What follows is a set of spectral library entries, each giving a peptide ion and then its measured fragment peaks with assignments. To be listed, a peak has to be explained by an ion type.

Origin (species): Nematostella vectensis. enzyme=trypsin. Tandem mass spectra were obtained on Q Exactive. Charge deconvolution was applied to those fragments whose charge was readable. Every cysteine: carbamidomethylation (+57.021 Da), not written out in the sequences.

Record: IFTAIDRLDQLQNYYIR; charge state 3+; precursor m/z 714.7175
- (175.119 7) [y1]
- (233.165 21) [a2]
- (261.159 9) [b2]
- (357.177 11) [int. LDQ]
- (470.259 3) [int. LDQL]
- (728.371 9) [y5]
- (856.433 7) [y6]
- (1097.569 3) [y8]
- (1481.780 8) [y11]
- (1596.811 8) [y12]
- (1709.896 14) [y13]
- (1780.924 24) [y14]
- (1863.973 6) [y15-H2O]
- (1881.979 100) [y15]
- (2011.040 9) [y16-H2O]
- (2029.050 23) [y16]
How sure: 0.99

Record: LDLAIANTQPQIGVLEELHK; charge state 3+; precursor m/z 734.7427
- (157.134 5) [int. LA-CO]
- (185.128 7) [int. LA]
- (186.087 4) [int. AN]
- (201.123 8) [a2]
- (216.098 3) [int. NT]
- (226.119 11) [int. QP]
- (229.118 15) [b2]
- (230.113 4) [int. TQ]
- (269.123 4) [int. ANT-H2O]
- (284.172 5) [y2]
- (287.134 4) [int. ANT]
- (298.212 3) [int. LAI]
- (300.155 15) [int. DLA]
- (339.202 4) [int. PQI]
- (342.203 21) [b3]
- (385.245 5) [a4]
- (395.225 3) [b4-H2O]
- (413.239 23) [b4]
- (415.193 4) [int. ANTQ]
- (526.319 6) [b5]
- (655.340 6) [y5]
- (768.426 12) [y6]
- (867.487 4) [y7]
- (924.513 32) [y8]
- (1037.596 13) [y9]
- (1244.704 3) [y11-H2O]
- (1262.710 100) [y11]
- (1372.758 6) [y12-H2O]
- (1587.836 5) [y14-H2O]
- (1605.858 6) [y14]
- (1772.951 3) [y16-NH3]
- (1861.012 4) [y17]
How sure: 0.99

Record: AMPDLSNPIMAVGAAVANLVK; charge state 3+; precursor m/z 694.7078
- (143.118 2) [int. AV-CO]
- (147.113 7) [y1]
- (157.097 2) [int. VG]
- (171.113 3) [int. AV]
- (175.090 26) [a2]
- (183.149 13) [int. PI-CO]
- (203.084 19) [b2]
- (211.144 8) [int. PI]
- (213.086 9) [int. PD]
- (228.134 7) [int. NL]
- (246.180 4) [y2]
- (299.170 12) [int. ANL]
- (326.170 3) [int. PDL]
- (359.265 3) [y3]
- (398.240 8) [int. VANL]
- (473.309 12) [y4]
- (512.288 2) [int. PIMAV]
- (527.246 33) [int. PDLSN]
- (544.345 24) [y5]
- (624.299 5) [int. PDLSNP]
- (643.414 26) [y6]
- (714.451 34) [y7]
- (729.321 11) [b7]
- (785.491 18) [y8]
- (842.508 100) [y9]
- (922.434 3) [b9-NH3]
- (939.456 50) [b9]
- (941.573 11) [y10]
- (1012.607 20) [y11]
- (1141.534 8) [b11]
- (1143.661 27) [y12]
- (1353.794 7) [y14]
How sure: 0.99

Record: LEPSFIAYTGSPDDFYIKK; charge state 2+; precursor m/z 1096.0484
- (157.097 4) [int. PS-CO]
- (167.082 9) [int. PS-H2O]
- (185.092 12) [int. PS]
- (215.139 8) [a2]
- (242.186 4) [int. IK]
- (243.134 11) [b2]
- (261.159 4) [int. FI]
- (275.207 16) [y2]
- (314.150 32) [int. PSF-H2O]
- (332.160 43) [int. PSF]
- (388.292 6) [y3]
- (445.244 24) [int. PSFI]
- (516.282 25) [int. PSFIA]
- (546.294 5) [a5]
- (551.356 10) [y4]
- (556.278 17) [b5-H2O]
- (574.288 14) [b5]
- (638.246 4) [int. PDDFY]
- (679.344 9) [int. PSFIAY]
- (687.371 13) [b6]
- (698.422 22) [y5]
- (758.406 9) [b7]
- (813.447 14) [y6]
- (921.474 4) [b8]
- (1025.529 29) [y8]
- (1112.565 13) [y9]
- (1169.585 53) [y10]
- (1270.632 64) [y11]
- (1433.692 73) [y12]
- (1486.725 4) [y13-H2O]
- (1504.729 91) [y13]
- (1617.815 18) [y14]
- (1764.882 4) [y15]
- (1930.955 15) [y17-H2O]
- (1948.966 100) [y17]
How sure: 0.99

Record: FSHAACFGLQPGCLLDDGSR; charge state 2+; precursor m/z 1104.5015
- (175.119 4) [y1]
- (209.103 7) [int. HA]
- (225.098 3) [int. SH]
- (280.140 3) [int. HAA]
- (296.135 2) [int. SHA]
- (319.172 37) [y3]
- (354.156 10) [b3-H2O]
- (367.171 2) [int. SHAA]
- (372.167 23) [b3]
- (415.209 5) [a4]
- (425.192 2) [b4-H2O]
- (434.200 23) [y4]
- (443.204 19) [b4]
- (486.248 4) [a5]
- (496.231 2) [b5-H2O]
- (514.241 19) [b5]
- (549.227 8) [y5]
- (646.274 3) [a6]
- (662.311 4) [y6]
- (674.271 15) [b6]
- (775.395 4) [y7]
- (793.342 3) [a7]
- (821.338 13) [b7]
- (878.359 11) [b8]
- (973.437 3) [b9-H2O]
- (991.444 26) [b9]
- (1071.478 5) [y10-H2O]
- (1089.499 100) [y10]
- (1095.499 2) [precursor-H2O^2+]
- (1101.493 3) [b10-H2O]
- (1119.503 39) [b10]
- (1200.533 11) [y11-NH3]
- (1217.559 18) [y11]
- (1330.640 9) [y12]
- (1387.665 34) [y13]
- (1534.733 23) [y14]
- (1677.726 3) [y15-NH3]
- (1694.763 27) [y15]
- (1765.799 34) [y16]
- (1774.793 4) [b16]
- (1836.831 22) [y17]
- (1889.829 2) [b17]
- (1955.886 2) [y18-H2O]
- (1973.878 25) [y18]
- (2060.918 4) [y19]
How sure: 0.99